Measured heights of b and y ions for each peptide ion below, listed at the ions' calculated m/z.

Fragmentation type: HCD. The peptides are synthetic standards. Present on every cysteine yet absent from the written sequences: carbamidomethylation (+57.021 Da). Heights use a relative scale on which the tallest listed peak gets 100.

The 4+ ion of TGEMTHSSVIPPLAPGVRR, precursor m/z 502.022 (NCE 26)
159.076;8 "b(2)"
175.119;2 "y(1)"
288.119;2 "b(3)"
289.184;3 "y(8)+++"
292.685;3 "y(5)++"
321.535;40 "y(9)+++"
328.204;1 "y(6)++"
329.137;1 "b(6)++"
359.229;1 "y(10)+++"
372.653;1 "b(7)++"
384.746;2 "y(7)++"
416.169;1 "b(8)++"
433.272;29 "y(8)++"
465.703;3 "b(9)++"
481.798;100 "y(9)++"
495.960;4 "y(14)+++"
522.245;2 "b(10)++"
529.642;4 "y(15)+++"
538.340;8 "y(10)++"
570.771;1 "b(11)++"
573.323;8 "y(16)+++"
584.363;3 "y(5)"
587.875;2 "y(11)++"
610.989;4 "b(18)+++"
616.337;16 "y(17)+++"
631.391;6 "y(12)++"
635.344;32 "y(18)+++"
655.400;1 "y(6)"
674.907;8 "y(13)++"
743.436;1 "y(14)++"
744.298;1 "b(7)"
768.484;1 "y(7)"
793.960;1 "y(15)++"
831.330;5 "b(8)"
865.537;1 "y(8)"
930.399;21 "b(9)"
1043.483;9 "b(10)"

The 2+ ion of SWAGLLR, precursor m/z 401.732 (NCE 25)
175.119;4 "y(1)"
274.119;29 "b(2)"
288.203;2 "y(2)"
345.156;2 "b(3)"
358.216;2 "y(6)++"
401.287;6 "y(3)"
458.309;24 "y(4)"
529.346;100 "y(5)"
715.425;1 "y(6)"

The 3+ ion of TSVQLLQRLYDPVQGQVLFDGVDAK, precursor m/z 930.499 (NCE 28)
147.113;9 "y(1)"
189.087;10 "b(2)"
218.150;19 "y(2)"
288.155;5 "b(3)"
333.177;16 "y(3)"
416.214;14 "b(4)"
432.245;6 "y(4)"
463.775;22 "b(8)++"
489.267;36 "y(5)"
520.317;8 "b(9)++"
529.298;17 "b(5)"
604.294;24 "y(6)"
638.830;15 "y(12)++"
642.382;8 "b(6)"
659.362;19 "b(11)++"
707.888;14 "b(12)++"
736.891;60 "y(14)++"
751.362;53 "y(7)"
757.422;6 "b(13)++"
794.404;14 "y(15)++"
821.452;7 "b(14)++"
849.962;7 "b(15)++"
864.446;83 "y(8)"
913.992;7 "b(16)++"
926.542;12 "b(8)"
963.515;56 "y(9)"
963.526;56 "b(17)++"
1010.529;11 "y(18)++"
1039.626;23 "b(9)"
1074.558;12 "y(19)++"
1091.573;13 "y(10)"
1131.100;26 "y(20)++"
1148.595;82 "y(11)"
1187.642;13 "y(21)++"
1202.689;46 "b(10)"
1251.671;17 "y(22)++"
1276.653;38 "y(12)"
1317.716;100 "b(11)"
1375.722;7 "y(13)"
1472.774;20 "y(14)"
1513.837;27 "b(13)"
1587.801;8 "y(15)"

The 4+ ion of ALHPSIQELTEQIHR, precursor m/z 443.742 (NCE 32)
156.593;2 "y(2)++"
175.119;63 "y(1)"
185.128;4 "b(2)"
213.135;1 "y(3)++"
253.640;4 "b(5)++"
277.164;6 "y(4)++"
310.182;3 "b(6)++"
312.178;83 "y(2)"
322.187;100 "b(3)"
341.685;9 "y(5)++"
392.209;65 "y(6)++"
419.240;5 "b(4)"
425.262;65 "y(3)"
448.751;30 "y(7)++"
506.272;75 "b(5)"
513.272;13 "y(8)++"
553.320;52 "y(4)"
577.302;2 "y(9)++"
619.356;41 "b(6)"
682.363;67 "y(5)"
747.415;15 "b(7)"
783.411;77 "y(6)"
876.457;11 "b(8)"
896.495;13 "y(7)"
1025.537;3 "y(8)"

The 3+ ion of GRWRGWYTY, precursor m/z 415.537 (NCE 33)
182.081;100 "y(1)"
214.130;9 "b(2)"
278.659;13 "b(4)++"
283.129;10 "y(2)"
307.169;20 "b(5)++"
400.209;40 "b(3)"
481.741;45 "b(7)++"
532.265;14 "b(8)++"
556.310;2 "b(4)"
613.332;5 "b(5)"
799.411;8 "b(6)"
962.474;3 "b(7)"

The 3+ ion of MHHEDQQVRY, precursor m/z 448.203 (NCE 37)
182.081;100 "y(1)"
269.107;63 "b(2)"
338.182;65 "y(2)"
437.251;91 "y(3)"
537.752;55 "y(8)++"
565.309;82 "y(4)"

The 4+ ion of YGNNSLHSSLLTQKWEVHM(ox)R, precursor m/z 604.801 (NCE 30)
175.119;4 "y(1)"
221.092;23 "b(2)"
230.110;4 "y(3)++"
335.135;4 "b(3)"
437.196;9 "b(8)++"
437.205;9 "y(6)++"
459.213;8 "y(3)"
537.254;3 "b(10)++"
558.282;12 "y(4)"
589.970;4 "y(14)+++"
593.796;3 "b(11)++"
615.806;12 "y(9)++"
656.676;4 "y(16)+++"
672.348;12 "y(10)++"
687.324;15 "y(5)"
694.690;15 "y(17)+++"
732.704;20 "y(18)+++"
751.711;100 "y(19)+++"
772.397;9 "b(14)++"
772.406;9 "y(12)++"
815.922;21 "y(13)++"
873.385;22 "b(8)"
873.404;22 "y(6)"
884.452;19 "y(14)++"
940.994;7 "y(15)++"
1001.499;7 "y(7)"
1186.585;3 "b(11)"

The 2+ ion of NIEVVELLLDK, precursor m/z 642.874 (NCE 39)
147.113;27 "y(1)"
228.134;100 "b(2)"
262.140;61 "y(2)"
357.177;65 "b(3)"
375.224;72 "y(3)"
456.245;8 "b(4)"
488.308;62 "y(4)"
601.392;45 "y(5)"
730.435;32 "y(6)"
829.503;55 "y(7)"
928.571;35 "y(8)"
1057.614;45 "y(9)"